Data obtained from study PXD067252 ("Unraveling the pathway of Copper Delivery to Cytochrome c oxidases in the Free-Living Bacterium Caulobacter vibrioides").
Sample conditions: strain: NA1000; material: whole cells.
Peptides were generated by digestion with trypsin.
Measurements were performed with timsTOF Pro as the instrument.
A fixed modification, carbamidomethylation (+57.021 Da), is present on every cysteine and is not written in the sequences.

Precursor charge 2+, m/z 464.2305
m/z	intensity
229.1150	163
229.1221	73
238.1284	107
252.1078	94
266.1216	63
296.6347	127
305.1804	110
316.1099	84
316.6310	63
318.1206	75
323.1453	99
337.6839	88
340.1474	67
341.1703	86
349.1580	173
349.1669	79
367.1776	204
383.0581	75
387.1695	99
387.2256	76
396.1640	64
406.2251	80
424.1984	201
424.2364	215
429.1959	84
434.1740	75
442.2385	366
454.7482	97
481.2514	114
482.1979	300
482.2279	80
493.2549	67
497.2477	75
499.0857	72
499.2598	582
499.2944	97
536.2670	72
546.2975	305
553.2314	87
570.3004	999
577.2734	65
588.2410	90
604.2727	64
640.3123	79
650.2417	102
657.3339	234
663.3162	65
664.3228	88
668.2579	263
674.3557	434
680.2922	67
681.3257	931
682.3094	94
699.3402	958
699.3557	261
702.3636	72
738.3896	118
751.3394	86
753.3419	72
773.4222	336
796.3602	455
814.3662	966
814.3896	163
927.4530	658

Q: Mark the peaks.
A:
m/z 229.1150: b2
m/z 252.1078: int. GHG
m/z 266.1216: int. AGH
m/z 305.1804: y3
m/z 316.1099: int. DEA
m/z 323.1453: int. AGHG
m/z 340.1474: b3-H2O
m/z 341.1703: y7-H2O++
m/z 429.1959: b4
m/z 442.2385: y4
m/z 481.2514: y5-H2O
m/z 482.2279: y5-NH3
m/z 499.2598: y5
m/z 570.3004: y6
m/z 680.2922: b7
m/z 681.3257: y7-H2O
m/z 682.3094: y7-NH3
m/z 699.3402: y7
m/z 796.3602: y8-H2O
m/z 814.3662: y8
m/z 927.4530: precursor

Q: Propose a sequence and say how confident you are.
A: LDEAGHGTK 99%

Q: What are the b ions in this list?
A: b2, b4 and b7.

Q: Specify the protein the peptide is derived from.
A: Type I restriction-modification system specificity subunit (CCNA_00657, A0A0H3C7H7), residues 148 to 156.

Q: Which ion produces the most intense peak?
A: m/z 570.3004: y6, the last 6 residues (AGHGTK), charge 1+.

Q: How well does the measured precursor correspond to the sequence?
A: Since the calculated m/z is 464.2302, the error works out to +0.7 ppm.